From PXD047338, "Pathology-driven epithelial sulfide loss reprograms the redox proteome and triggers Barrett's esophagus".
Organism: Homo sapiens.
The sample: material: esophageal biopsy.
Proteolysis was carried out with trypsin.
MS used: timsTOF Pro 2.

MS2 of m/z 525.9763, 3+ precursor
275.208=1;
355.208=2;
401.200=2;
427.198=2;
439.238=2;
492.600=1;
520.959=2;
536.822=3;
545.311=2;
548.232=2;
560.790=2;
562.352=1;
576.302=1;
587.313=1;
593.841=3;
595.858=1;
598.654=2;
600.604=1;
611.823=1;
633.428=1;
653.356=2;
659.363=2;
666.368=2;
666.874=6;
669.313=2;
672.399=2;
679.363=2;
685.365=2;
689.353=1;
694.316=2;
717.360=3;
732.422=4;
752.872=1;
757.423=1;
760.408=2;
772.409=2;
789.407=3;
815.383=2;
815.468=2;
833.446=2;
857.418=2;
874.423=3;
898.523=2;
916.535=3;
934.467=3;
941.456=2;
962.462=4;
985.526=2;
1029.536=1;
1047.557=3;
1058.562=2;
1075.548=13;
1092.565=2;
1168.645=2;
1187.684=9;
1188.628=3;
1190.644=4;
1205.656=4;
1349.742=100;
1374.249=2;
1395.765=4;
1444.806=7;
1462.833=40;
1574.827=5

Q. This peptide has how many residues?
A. It has 14 residues.

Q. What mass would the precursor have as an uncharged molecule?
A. Multiplying (m/z − 1.00728) by 3 gives a neutral mass of 1574.907 Da.

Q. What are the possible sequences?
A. {"LLYNRPGTVSSLKK": 0.99}

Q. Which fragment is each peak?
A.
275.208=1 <y2>;
355.208=2 <unknown>;
401.200=2 <unknown>;
427.198=2 <unknown>;
439.238=2 <unknown>;
492.600=1 <unknown>;
520.959=2 <unknown>;
536.822=3 <y10 2+>;
545.311=2 <unknown>;
548.232=2 <unknown>;
560.790=2 <unknown>;
562.352=1 <y5>;
576.302=1 <unknown>;
587.313=1 <unknown>;
593.841=3 <y11 2+>;
595.858=1 <unknown>;
598.654=2 <unknown>;
600.604=1 <unknown>;
611.823=1 <unknown>;
633.428=1 <unknown>;
653.356=2 <unknown>;
659.363=2 <unknown>;
666.368=2 <y12-H2O 2+>;
666.874=6 <y12-NH3 2+>;
669.313=2 <unknown>;
672.399=2 <unknown>;
679.363=2 <unknown>;
685.365=2 <unknown>;
689.353=1 <unknown>;
694.316=2 <unknown>;
717.360=3 <unknown>;
732.422=4 <unknown>;
752.872=1 <unknown>;
757.423=1 <b6>;
760.408=2 <unknown>;
772.409=2 <unknown>;
789.407=3 <unknown>;
815.383=2 <unknown>;
815.468=2 <unknown>;
833.446=2 <unknown>;
857.418=2 <unknown>;
874.423=3 <unknown>;
898.523=2 <y9-H2O>;
916.535=3 <y9>;
934.467=3 <unknown>;
941.456=2 <unknown>;
962.462=4 <unknown>;
985.526=2 <unknown>;
1029.536=1 <unknown>;
1047.557=3 <unknown>;
1058.562=2 <unknown>;
1075.548=13 <unknown>;
1092.565=2 <unknown>;
1168.645=2 <unknown>;
1187.684=9 <unknown>;
1188.628=3 <b11>;
1190.644=4 <unknown>;
1205.656=4 <unknown>;
1349.742=100 <y12>;
1374.249=2 <unknown>;
1395.765=4 <unknown>;
1444.806=7 <y13-H2O>;
1462.833=40 <y13>;
1574.827=5 <unknown>

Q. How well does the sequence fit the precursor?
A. A theoretical m/z of 525.9788 puts the error at -4.7 ppm.

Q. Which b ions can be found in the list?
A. b6 and b11.

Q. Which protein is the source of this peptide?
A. Protein DEK (DEK, P35659), residues 112 to 125.

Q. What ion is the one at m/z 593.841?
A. m/z 593.841 is labelled y11 2+, which refers to the last 11 residues (NRPGTVSSLKK), charge 2+.